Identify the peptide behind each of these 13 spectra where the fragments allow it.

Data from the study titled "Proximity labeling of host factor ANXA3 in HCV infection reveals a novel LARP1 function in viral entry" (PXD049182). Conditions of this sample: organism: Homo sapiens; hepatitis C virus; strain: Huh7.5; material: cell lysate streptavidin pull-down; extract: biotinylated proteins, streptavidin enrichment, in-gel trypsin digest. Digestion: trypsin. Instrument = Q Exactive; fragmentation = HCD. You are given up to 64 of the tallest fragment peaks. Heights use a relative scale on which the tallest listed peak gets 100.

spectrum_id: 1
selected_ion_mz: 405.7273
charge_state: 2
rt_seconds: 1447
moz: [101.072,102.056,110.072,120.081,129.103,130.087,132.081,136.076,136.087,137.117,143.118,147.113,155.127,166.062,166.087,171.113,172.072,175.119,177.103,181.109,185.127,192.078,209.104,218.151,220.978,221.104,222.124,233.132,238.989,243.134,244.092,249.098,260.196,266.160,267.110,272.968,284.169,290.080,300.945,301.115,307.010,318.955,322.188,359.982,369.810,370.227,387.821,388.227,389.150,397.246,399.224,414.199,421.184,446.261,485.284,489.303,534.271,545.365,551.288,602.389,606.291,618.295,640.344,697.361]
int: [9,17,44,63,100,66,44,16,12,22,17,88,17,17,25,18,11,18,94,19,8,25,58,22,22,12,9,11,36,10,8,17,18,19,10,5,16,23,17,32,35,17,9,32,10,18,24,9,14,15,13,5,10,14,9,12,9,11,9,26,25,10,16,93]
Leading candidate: IGNELEK[Label:13C(6)15N(2)]
Probability correct: 75%
Observed mass: 809.440 Da
Ions assigned: {"y6": 697.361, "y1-H2O": 137.117, "y2-H2O": 266.160, "b2": 171.113, "a2": 143.118, "imm(E)": 102.056, "y1": 155.127, "y5": 640.344, "y2": 284.169, "b4": 414.199}

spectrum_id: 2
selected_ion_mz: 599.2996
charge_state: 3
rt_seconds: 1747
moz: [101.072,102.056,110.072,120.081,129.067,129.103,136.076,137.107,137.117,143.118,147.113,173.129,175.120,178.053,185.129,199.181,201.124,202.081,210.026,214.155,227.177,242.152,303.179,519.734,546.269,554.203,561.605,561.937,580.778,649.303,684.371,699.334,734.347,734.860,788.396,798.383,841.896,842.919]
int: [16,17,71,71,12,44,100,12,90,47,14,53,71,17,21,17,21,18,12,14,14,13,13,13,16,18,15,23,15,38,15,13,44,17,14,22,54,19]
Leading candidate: ISQAVHAAHAEINEAGR, carrying a sodium ion in place of a proton (+21.982 Da) at an undetermined site
Probability correct: 90%
Observed mass: 1794.877 Da
Ions assigned: {"y1": 175.120, "imm(H)": 110.072, "y16^2+": 841.896, "a2": 173.129, "y14^2+": 734.347, "y12^2+": 649.303, "y16^3+ iso1": 561.937, "y15^2+": 798.383, "b2": 201.124, "imm(E)": 102.056, "y5": 546.269, "imm(Q)": 101.072, "y16^3+": 561.605, "y11^2+": 580.778, "y3": 303.179}

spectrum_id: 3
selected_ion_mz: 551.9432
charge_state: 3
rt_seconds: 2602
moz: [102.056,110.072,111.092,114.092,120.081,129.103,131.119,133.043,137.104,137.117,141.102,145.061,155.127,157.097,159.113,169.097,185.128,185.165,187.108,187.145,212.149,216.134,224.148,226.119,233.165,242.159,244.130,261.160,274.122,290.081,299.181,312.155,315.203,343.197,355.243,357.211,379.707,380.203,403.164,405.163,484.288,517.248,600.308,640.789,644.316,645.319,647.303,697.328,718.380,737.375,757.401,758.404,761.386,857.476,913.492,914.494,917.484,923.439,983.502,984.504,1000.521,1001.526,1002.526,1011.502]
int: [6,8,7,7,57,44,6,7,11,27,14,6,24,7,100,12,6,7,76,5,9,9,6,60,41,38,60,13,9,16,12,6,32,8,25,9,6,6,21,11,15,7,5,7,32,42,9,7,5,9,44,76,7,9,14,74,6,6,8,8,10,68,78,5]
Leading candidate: IFINNEWHDSVSGK[Label:13C(6)15N(2)]
Probability correct: 90%
Explained intensity: 17%; Observed mass: 1652.808 Da
Ions assigned: {"imm(F)": 120.081, "a2": 233.165, "y1-H2O": 137.117, "y1": 155.127, "b2": 261.160, "y3": 299.181, "y7": 737.375, "y2": 212.149, "imm(H)": 110.072, "y12^2+": 697.328, "y11^2+": 640.789, "y8": 923.439, "imm(E)": 102.056, "y6": 600.308}

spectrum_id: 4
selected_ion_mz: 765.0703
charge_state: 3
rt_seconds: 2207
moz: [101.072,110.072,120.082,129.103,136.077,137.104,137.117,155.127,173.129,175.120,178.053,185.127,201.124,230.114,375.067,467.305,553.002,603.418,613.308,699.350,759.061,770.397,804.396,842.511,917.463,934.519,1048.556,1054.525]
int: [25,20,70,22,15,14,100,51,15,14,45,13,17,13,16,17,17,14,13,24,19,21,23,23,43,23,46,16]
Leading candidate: K[Label:13C(6)15N(2)]TC[Carbamidomethyl]TTVAFTQVNSEDK[Label:13C(6)15N(2)]GALAK[Label:13C(6)15N(2)]
Probability correct: 90%
Explained intensity: 68%; Observed mass: 2292.189 Da
Ions assigned: {"y1-H2O": 137.117, "imm(F)": 120.082, "y1": 155.127, "y10": 1048.556, "b8": 917.463, "imm(Q)": 101.072, "b6": 699.350, "y9": 934.519, "b7": 770.397, "parent-H2O^3+": 759.061, "internal TV": 201.124, "y5": 467.305, "internal TV-CO": 173.129, "y6": 603.418, "internal TQ": 230.114, "internal AL": 185.127}

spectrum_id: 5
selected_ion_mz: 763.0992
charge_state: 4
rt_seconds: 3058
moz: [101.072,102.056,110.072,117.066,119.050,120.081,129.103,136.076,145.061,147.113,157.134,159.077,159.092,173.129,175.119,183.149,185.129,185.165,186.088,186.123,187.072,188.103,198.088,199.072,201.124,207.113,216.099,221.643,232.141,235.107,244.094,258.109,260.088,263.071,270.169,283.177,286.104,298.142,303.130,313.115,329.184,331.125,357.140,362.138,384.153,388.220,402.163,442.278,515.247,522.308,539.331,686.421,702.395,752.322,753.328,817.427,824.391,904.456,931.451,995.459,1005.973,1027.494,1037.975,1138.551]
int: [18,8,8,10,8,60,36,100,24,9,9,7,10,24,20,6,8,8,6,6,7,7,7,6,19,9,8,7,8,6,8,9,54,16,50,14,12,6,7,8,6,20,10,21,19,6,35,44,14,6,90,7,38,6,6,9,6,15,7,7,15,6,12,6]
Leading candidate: SGDAAIVDMVPGKPM[Oxidation]C[Carbamidomethyl]VESFSDYPPLGR plus a potassium ion in place of a proton (+37.956 Da), site not determined
Probability correct: 20%
Other candidates: SGDAAIVDM[Oxidation]VPGKPMC[Carbamidomethyl]VESFSDYPPLGR with a potassium ion in place of a proton (+37.956 Da); the site is not settled (15%)
Observed mass: 3048.368 Da
Ions assigned (top candidate): {"imm(Y)": 136.076, "y5": 539.331, "imm(F)": 120.081, "b3": 260.088, "y5^2+": 270.169, "y4": 442.278, "y6": 702.395, "b5": 402.163, "b2": 145.061, "b4": 331.125, "y1": 175.119, "b5-H2O": 384.153, "y8": 904.456, "internal PGK": 283.177, "b6": 515.247, "a2": 117.066, "internal AI-CO": 157.134, "y7": 817.427, "internal SF-CO": 207.113, "internal DAA": 258.109, "imm(E)": 102.056, "b4-H2O": 313.115, "y2": 232.141, "internal AI": 185.129, "internal GDA": 244.094, "internal DA-CO": 159.077, "internal DA": 187.072, "y4^2+": 221.643, "a4": 303.130, "internal SF": 235.107, "y10": 1138.551, "y5-NH3": 522.308, "b15-H2O^2+": 753.328, "internal GK": 186.123}

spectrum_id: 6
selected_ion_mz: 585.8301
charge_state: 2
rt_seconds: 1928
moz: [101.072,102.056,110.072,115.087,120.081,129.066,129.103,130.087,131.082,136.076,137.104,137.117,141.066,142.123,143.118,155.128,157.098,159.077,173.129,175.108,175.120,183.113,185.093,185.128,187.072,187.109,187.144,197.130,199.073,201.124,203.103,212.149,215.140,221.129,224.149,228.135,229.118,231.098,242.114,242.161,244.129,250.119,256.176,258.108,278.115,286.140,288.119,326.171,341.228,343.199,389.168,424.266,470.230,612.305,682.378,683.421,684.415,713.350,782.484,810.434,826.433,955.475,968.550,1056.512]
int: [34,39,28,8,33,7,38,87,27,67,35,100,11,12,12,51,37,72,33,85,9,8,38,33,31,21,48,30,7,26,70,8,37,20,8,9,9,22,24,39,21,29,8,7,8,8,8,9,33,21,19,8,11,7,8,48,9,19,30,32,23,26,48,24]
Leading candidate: TTGEVVSGVVSK[Label:13C(6)15N(2)]
Probability correct: 99%
Explained intensity: 41%; Observed mass: 1169.646 Da
Ions assigned: {"y1-H2O": 137.117, "a2": 175.108, "b2": 203.103, "y1": 155.128, "y7": 683.421, "y10": 968.550, "imm(E)": 102.056, "y2": 242.161, "b2-H2O": 185.093, "y3": 341.228, "y8": 782.484, "b3-H2O": 242.114, "internal VSG": 244.129, "internal VVSG": 343.199, "b8-H2O": 713.350, "b4": 389.168, "b5-H2O": 470.230, "internal TGE": 288.119, "y2-H2O": 224.149, "internal GEV": 286.140}

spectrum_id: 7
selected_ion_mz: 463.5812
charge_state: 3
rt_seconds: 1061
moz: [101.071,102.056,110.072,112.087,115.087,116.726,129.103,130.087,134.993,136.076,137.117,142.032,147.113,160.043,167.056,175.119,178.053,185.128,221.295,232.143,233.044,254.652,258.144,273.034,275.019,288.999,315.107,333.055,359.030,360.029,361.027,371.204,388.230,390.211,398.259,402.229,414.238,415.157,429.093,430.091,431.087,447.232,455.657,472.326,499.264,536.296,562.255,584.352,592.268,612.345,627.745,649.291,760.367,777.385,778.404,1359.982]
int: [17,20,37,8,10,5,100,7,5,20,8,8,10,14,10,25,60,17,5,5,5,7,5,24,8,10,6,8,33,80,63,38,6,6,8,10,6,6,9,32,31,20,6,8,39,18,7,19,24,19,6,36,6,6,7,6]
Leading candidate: RVDQLKSD[Carbamidomethyl]QSR
Probability correct: 65%
Observed mass: 1387.722 Da
Ions assigned: {"b4": 499.264, "b3": 371.204, "y5": 649.291, "y1": 175.119, "a5": 584.352, "b5": 612.345, "imm(Q)": 101.071, "imm(R-NH3)": 112.087, "y4": 562.255, "y6-NH3": 760.367, "b7^2+": 414.238, "y6": 777.385, "y3": 390.211}

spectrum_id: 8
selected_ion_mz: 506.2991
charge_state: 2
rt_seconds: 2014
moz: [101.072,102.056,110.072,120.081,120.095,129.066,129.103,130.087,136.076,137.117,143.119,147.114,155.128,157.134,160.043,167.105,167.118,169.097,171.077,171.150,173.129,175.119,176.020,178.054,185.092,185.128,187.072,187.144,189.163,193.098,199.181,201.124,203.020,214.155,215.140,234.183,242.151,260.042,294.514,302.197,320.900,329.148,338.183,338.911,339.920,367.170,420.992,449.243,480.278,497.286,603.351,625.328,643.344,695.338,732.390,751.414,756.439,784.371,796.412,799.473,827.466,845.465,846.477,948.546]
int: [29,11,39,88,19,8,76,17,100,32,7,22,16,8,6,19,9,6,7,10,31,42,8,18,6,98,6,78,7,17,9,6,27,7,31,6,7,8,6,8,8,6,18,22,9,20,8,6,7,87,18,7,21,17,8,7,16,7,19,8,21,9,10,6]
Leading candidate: R[Label:13C(6)15N(4)]LEAYLAR[Label:13C(6)15N(4)]
Probability correct: 99%
Explained intensity: 32%; Observed mass: 1010.584 Da
Ions assigned: {"imm(Y)": 136.076, "y1": 185.128, "parent-H2O^2+": 497.286, "b5": 643.344, "b7": 827.466, "y5": 603.351, "b6": 756.439, "imm(E)": 102.056, "y7": 845.465, "y1-H2O": 167.118, "a7": 799.473, "y6": 732.390, "b4": 480.278, "b5-H2O": 625.328}

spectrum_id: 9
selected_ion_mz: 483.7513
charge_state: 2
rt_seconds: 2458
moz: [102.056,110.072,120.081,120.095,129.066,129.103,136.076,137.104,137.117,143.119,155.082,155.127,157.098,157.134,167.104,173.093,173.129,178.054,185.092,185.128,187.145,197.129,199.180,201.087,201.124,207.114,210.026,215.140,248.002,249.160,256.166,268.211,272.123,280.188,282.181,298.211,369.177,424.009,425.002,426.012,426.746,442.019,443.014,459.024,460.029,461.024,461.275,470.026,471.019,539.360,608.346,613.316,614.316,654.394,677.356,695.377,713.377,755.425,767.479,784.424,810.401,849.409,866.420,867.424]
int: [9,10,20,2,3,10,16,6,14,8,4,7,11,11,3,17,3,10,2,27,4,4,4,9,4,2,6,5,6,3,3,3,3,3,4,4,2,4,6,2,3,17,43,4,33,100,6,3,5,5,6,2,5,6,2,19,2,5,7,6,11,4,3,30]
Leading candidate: VGDSFYIR[Label:13C(6)15N(4)]
Probability correct: 99%
Explained intensity: 28%; Observed mass: 965.488 Da
Ions assigned: {"y7": 867.424, "y1": 185.128, "imm(F)": 120.081, "y5": 695.377, "imm(Y)": 136.076, "y6": 810.401, "b2": 157.098, "a2": 129.103, "y3": 461.275, "y4": 608.346, "y7-H2O": 849.409, "y2": 298.211, "b3": 272.123, "y5-H2O": 677.356}

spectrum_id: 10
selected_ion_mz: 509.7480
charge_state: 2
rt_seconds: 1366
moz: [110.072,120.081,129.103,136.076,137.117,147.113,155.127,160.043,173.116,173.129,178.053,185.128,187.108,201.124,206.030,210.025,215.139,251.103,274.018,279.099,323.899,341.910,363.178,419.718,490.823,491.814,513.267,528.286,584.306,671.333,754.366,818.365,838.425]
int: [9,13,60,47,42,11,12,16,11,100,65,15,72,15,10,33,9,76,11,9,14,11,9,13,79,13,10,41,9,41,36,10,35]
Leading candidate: SLM[Oxidation]SADNVR[Label:13C(6)15N(4)]
Probability correct: 85%
Explained intensity: 21%; Observed mass: 1017.481 Da
Ions assigned: {"a2": 173.129, "y6": 671.333, "b2": 201.124, "y1": 185.128, "y4": 513.267, "y7": 818.365, "y5": 584.306}

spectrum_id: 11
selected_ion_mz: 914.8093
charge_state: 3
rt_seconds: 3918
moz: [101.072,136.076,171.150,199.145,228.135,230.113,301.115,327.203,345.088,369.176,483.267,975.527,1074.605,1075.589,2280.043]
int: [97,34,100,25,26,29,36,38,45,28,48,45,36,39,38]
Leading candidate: VVQGDIGEANEDVTQIVEILHSGPSK[Label:13C(6)15N(2)]
Probability correct: 60%
Observed mass: 2741.406 Da
Ions assigned: {"a2": 171.150, "imm(Q)": 101.072, "y5": 483.267, "b3": 327.203, "y10": 1074.605, "internal QGD": 301.115, "internal TQ": 230.113, "internal VQ": 228.135, "b2": 199.145}

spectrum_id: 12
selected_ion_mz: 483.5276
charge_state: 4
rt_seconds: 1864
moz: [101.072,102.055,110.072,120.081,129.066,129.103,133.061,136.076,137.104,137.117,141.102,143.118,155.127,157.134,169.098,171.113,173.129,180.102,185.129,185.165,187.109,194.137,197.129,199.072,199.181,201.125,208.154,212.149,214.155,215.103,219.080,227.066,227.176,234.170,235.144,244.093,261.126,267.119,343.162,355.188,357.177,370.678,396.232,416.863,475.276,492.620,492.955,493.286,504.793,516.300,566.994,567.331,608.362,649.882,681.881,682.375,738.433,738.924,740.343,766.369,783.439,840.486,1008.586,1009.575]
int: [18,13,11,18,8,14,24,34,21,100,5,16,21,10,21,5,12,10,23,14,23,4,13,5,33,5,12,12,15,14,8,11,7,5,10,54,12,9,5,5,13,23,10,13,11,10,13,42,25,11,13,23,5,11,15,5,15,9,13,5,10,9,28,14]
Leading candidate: VDQIIM[Oxidation]AK[Label:13C(6)15N(2)]PAGGPK[Label:13C(6)15N(2)]PPSGK[Label:13C(6)15N(2)]
Probability correct: 99%
Explained intensity: 42%; Observed mass: 1930.081 Da
Ions assigned: {"y1-H2O": 137.117, "y5": 493.286, "y11": 1008.586, "y11^2+": 504.793, "a2": 187.109, "y1": 155.127, "imm(Q)": 101.072, "y14^2+": 681.881, "y15^2+": 738.433, "b2": 215.103, "internal DQI": 357.177, "y15^3+ iso1": 492.955, "y2": 212.149, "y5-H2O": 475.276, "internal PAGGPK[Label:13C(6)15N(2)]": 516.300, "y14-CH4SO^2+": 649.882, "y4": 396.232, "y15^3+": 492.620, "y9": 840.486, "b3": 343.162, "y13^2+": 608.362, "internal M[Oxidation]AK[Label:13C(6)15N(2)]": 355.188, "y2-H2O": 194.137}

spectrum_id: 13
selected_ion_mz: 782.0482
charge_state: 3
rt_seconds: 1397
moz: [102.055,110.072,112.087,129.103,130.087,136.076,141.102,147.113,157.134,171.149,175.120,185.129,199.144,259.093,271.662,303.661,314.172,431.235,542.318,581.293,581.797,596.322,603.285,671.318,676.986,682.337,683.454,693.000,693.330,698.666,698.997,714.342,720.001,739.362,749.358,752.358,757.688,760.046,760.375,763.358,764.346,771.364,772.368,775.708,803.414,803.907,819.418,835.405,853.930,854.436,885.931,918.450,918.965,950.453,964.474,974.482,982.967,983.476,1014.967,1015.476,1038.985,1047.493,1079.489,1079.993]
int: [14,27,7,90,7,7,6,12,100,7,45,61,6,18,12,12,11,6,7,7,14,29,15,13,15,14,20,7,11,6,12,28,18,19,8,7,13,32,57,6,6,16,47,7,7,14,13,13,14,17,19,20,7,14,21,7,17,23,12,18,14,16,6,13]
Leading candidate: ALEEETKNHEAQIQDM[Oxidation]RQR selected as M+2
Probability correct: 99%
Explained intensity: 56%; Observed mass: 2343.123 Da (M+2 peak)
Ions assigned: {"a2": 157.134, "b2": 185.129, "parent-CH4SO^3+ iso1": 760.375, "y1": 175.120, "parent-CH4SO^3+": 760.046, "y11^2+": 714.342, "imm(H)": 110.072, "y12-CH4SO^2+": 739.362, "y14^2+": 885.931, "y17^3+": 720.001, "y16^2+ iso1": 1015.476, "y14-CH4SO^2+ iso1": 854.436, "y17-CH4SO^2+": 1047.493, "y12^2+": 771.364, "y16^3+": 676.986, "y9^2+ iso1": 581.797, "y14-CH4SO^2+": 853.930, "imm(E)": 102.055, "y15^2+": 950.453, "y13^2+": 835.405, "y17^2+ iso1": 1079.993, "y16^2+": 1014.967, "y4-CH4SO^2+": 271.662, "y4^2+": 303.661, "b3": 314.172, "parent-NH3^3+": 775.708, "y13-CH4SO^2+": 803.414, "y4-CH4SO": 542.318, "imm(R-NH3)": 112.087, "y9^2+": 581.293, "y17^2+": 1079.489}